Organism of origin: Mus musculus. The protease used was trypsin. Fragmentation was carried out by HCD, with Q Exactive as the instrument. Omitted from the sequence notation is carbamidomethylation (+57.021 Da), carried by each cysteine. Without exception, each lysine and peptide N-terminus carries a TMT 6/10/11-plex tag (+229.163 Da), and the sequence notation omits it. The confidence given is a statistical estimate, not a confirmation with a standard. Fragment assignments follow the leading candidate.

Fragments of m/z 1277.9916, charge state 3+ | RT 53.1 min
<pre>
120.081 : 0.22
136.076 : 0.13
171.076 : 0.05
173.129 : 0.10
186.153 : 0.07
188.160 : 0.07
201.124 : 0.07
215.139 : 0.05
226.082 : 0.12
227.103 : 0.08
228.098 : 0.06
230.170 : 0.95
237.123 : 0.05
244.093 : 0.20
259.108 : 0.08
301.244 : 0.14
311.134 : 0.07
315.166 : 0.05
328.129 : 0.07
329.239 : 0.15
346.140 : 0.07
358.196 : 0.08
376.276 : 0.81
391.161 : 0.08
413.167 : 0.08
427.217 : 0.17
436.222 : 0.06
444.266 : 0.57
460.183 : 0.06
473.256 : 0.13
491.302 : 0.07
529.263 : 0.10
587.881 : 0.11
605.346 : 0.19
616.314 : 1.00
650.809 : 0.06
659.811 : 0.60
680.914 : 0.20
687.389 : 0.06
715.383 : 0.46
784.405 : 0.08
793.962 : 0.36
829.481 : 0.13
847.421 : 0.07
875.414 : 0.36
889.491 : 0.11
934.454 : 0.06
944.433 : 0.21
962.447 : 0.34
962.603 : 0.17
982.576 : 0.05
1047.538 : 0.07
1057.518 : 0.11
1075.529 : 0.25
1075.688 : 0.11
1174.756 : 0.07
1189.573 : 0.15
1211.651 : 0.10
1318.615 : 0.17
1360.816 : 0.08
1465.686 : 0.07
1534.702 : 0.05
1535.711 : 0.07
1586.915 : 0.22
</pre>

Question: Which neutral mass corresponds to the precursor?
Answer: Take the m/z, subtract 1.00728, multiply what remains by 3, and you get 3830.953 Da.

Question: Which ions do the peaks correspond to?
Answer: {"120.081": "immonium F", "136.076": "immonium Y", "173.129": "internal SL-28", "201.124": "internal SL", "215.139": "internal IT", "226.082": "internal NE-18", "227.103": "internal PE", "230.170": "tag ion", "244.093": "internal NE", "301.244": "a1", "315.166": "internal SLN", "329.239": "b1", "376.276": "y1", "391.161": "internal NEF", "413.167": "internal PEGE", "444.266": "b2", "491.302": "y2", "587.881": "y6^2", "605.346": "y3", "616.314": "b4", "680.914": "y8^2", "687.389": "a5", "715.383": "b5", "793.962": "y10^2", "829.481": "y11^2", "847.421": "a6", "875.414": "b6", "934.454": "a7", "944.433": "b7-18", "962.447": "b7", "962.603": "y4", "1047.538": "a8", "1057.518": "b8-18", "1075.529": "b8", "1075.688": "y5", "1174.756": "y6", "1189.573": "b9", "1318.615": "b10", "1360.816": "y8", "1465.686": "b11", "1534.702": "b12-18", "1535.711": "b12-18+i", "1586.915": "y10"}

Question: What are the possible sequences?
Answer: VDGDVCSLNEFSITGSTYAPEGEVLKNDK
Match probability: 0.99

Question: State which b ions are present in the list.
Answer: b1, b2, b4, b5, b6, b7, b8, b9, b10 and b11.

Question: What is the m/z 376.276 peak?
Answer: The ion y1 gives the peak at m/z 376.276; it corresponds to the last residue (K), charge 1+.